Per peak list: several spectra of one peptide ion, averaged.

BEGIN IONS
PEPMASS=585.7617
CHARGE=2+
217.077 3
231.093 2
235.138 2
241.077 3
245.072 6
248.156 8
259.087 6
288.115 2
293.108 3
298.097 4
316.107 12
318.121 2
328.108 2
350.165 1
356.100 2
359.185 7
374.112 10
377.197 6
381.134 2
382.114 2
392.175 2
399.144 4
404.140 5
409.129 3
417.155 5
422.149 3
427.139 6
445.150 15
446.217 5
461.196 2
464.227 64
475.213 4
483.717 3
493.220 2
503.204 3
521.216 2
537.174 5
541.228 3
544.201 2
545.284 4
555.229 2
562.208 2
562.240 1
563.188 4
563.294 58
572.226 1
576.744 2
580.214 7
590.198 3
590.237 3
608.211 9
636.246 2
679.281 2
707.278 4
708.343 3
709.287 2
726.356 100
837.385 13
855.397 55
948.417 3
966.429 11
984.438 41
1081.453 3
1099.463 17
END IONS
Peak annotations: 248.156 (y2 +TK), 377.197 (y3 +E), 464.227 (y4 +S), 563.294 (y5 +V), 726.356 (y6 +Y), 855.397 (y7 +E), 984.438 (y8 +E), 1099.463 (y9 +D), 316.107 (b3 +ADE), 445.150 (b4 +E), 608.211 (b5 +Y), 707.278 (b6 +V), 359.185 (y3-18), 446.217 (y4-18), 545.284 (y5-18), 708.343 (y6-18), 837.385 (y7-18), 966.429 (y8-18), 483.717 (y8-18^2+), 1081.453 (y9-18), 541.228 (y9-18^2+), 298.097 (b3-18), 427.139 (b4-18), 590.198 (b5-18), 288.115 (a3), 417.155 (a4), 580.214 (a5), 679.281 (a6), 576.744 (p-18^2+), 217.077 (int. SE), 231.093 (int. ET), 241.077 (int. EE-18), 245.072 (int. DE), 259.087 (int. EE), 293.108 (int. EY), 318.121 (int. SET), 350.165 (int. YVS), 356.100 (int. DEE-18), 374.112 (int. DEE), 392.175 (int. EYV), 404.140 (int. EEY-18), 422.149 (int. EEY), 521.216 (int. EEYV), 537.174 (int. DEEY)
Suggested sequence: ADEEYVSETK
Match confidence: firm, 99%
Mods: none
Formula: C49H75N11O22
Share of listed intensity explained: 92%
Stretches of unproven order: T9-K10

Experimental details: The sample analysed here came from Zea mays. Fragmentation technique: CID.